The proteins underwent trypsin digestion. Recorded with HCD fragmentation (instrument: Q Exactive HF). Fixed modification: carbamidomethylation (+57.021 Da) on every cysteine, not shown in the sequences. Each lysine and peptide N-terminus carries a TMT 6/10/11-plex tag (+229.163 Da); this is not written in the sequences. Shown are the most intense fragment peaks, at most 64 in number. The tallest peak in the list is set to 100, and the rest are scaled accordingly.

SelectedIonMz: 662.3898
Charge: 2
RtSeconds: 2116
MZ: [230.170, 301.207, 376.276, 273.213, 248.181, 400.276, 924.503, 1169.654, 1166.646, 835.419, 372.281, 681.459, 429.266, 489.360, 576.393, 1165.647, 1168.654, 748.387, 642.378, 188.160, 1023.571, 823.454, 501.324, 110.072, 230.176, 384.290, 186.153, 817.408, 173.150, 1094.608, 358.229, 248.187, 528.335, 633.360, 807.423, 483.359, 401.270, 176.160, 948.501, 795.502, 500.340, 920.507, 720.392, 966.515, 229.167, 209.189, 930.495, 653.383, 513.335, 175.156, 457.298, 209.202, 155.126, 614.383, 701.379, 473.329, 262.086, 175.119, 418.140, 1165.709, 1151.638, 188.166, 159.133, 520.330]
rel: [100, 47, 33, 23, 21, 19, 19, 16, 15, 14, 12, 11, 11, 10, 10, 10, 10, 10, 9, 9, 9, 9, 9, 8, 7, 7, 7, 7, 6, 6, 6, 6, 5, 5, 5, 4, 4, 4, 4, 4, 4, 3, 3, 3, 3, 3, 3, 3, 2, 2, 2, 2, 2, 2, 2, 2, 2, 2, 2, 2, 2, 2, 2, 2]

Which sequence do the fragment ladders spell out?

Precursor record: m/z 662.3898 | charge 2+ | neutral mass 1322.765 Da.

y series read C-terminus first; origin at water plus a proton (19.018):
y1 376.276: +357.258 = K(+229.16)
y2 489.360: +113.084 = L/I
y3 576.393: +87.033 = S
y5 823.454: +247.061 = perhaps C(+57.02) + S (order unknown)
y6 924.503: +101.049 = T
y7 1023.571: +99.068 = V
From the end of the y ladder to the whole peptide (MH+): 300.20 = A with the terminal +229.16

Reading from the N-terminal end, the b series starts at a proton (1.007):
b1 301.207: +300.200 = A with the terminal +229.16
b2 400.276: +99.069 = V
b3 501.324: +101.048 = T
b5 748.387: +247.063 = perhaps C(+57.02) + S (order unknown)
b6 835.419: +87.032 = S
b7 948.501: +113.082 = L/I
MH+ minus water minus the last b ion: 357.26 = K(+229.16)

Result: AVT[247.063]SLK, incomplete where a mass is shown. Leu and Ile weigh the same, so both are written L.

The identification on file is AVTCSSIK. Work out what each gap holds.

247.063 = C[+57.0215]S (calculated 247.063)
Whole peptide: calculated 1322.763 Da, measured 1322.765.

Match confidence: near certain, 99%
Peak identities: 376.276 y1, 489.360 y2, 576.393 y3, 823.454 y5, 924.503 y6, 1023.571 y7, 301.207 b1, 400.276 b2, 501.324 b3, 748.387 b5, 835.419 b6, 948.501 b7, 817.408 b6-18, 930.495 b7-18, 273.213 a1, 372.281 a2, 473.329 a3, 720.392 a5, 807.423 a6, 920.507 a7, 653.383 precursor-18^2+, 262.086 int(TC), 230.170 intact tag